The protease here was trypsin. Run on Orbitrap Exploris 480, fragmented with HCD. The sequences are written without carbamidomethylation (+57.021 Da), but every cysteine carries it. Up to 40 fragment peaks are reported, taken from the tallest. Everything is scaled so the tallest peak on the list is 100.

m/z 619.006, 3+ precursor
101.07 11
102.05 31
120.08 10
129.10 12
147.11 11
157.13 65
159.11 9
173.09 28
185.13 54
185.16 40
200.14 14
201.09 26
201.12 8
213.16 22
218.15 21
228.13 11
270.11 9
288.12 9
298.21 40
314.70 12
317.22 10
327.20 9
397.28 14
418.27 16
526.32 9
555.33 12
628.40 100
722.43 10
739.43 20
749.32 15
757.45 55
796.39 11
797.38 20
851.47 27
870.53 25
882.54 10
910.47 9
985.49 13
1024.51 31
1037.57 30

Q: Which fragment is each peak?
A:
imm. Q 101.07
imm. E 102.05
y1-H2O 129.10
y1 147.11
a2 157.13
y3++ 159.11
b2 185.13
internal LV-CO 185.16
y2-H2O 200.14
y2-NH3 201.12
internal LV 213.16
y2 218.15
b3 298.21
y6++ 314.70
y3 317.22
b4 397.28
y4 418.27
b5 526.32
y6 628.40
y7-H2O 739.43
y7 757.45
y8 870.53
b9 985.49

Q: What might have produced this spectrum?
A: AILVETDDQIEPLTVAK (99%)

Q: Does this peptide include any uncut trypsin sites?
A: No.